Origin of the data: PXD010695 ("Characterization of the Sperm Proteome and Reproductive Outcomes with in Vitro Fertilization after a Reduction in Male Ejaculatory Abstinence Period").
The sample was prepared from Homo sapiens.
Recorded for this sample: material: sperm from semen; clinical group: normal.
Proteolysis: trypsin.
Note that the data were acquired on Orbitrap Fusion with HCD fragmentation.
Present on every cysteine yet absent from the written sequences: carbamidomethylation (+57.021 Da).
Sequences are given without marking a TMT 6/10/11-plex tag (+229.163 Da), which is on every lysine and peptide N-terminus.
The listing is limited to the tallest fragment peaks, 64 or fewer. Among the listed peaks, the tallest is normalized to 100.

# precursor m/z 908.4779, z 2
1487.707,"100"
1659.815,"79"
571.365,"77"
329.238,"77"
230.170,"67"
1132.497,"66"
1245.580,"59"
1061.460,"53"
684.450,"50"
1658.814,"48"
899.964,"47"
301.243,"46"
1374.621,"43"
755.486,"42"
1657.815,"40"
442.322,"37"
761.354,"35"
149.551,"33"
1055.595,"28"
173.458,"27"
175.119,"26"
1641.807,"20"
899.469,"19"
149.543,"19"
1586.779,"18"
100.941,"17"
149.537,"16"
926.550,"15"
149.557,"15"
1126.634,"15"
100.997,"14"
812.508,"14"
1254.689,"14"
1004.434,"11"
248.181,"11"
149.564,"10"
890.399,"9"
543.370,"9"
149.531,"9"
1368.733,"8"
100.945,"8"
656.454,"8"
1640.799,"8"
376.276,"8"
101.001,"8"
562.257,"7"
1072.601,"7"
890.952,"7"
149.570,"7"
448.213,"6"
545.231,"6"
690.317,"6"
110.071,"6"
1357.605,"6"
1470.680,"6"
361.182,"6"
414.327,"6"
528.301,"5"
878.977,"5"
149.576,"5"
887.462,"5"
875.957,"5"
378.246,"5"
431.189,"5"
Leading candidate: VLELAGNEAQNSGER, probability 0.99
Modified residues: only the fixed ones
Formula: C72[13C]4H127N22[15N]O28
Calculated monoisotopic mass: 1814.9325 Da
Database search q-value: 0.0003
Protein match: Histone H2A-Bbd type 2/3 (H2AB2, P0C5Z0)
Neutral mass: 1814.941 Da
Labelled peaks: y1 at 175.119, tag ion at 230.170, a1 at 301.243, b1 at 329.238, y3 at 361.182, a2 at 414.327, y4-NH3 at 431.189, b2 at 442.322, y4 at 448.213, a3 at 543.370, y5-NH3 at 545.231, y5 at 562.257, b3 at 571.365, a4 at 656.454, b4 at 684.450, y6 at 690.317, b5 at 755.486, y7 at 761.354, b6 at 812.508, y8 at 890.399, prec-H2O^2 at 899.469, prec-NH3^2 at 899.964, b7 at 926.550, y9 at 1004.434, b8 at 1055.595, y10 at 1061.460, b9 at 1126.634, y11 at 1132.497, y12 at 1245.580, b10 at 1254.689, y13-NH3 at 1357.605, b11 at 1368.733, y13 at 1374.621, y14-NH3 at 1470.680, y14 at 1487.707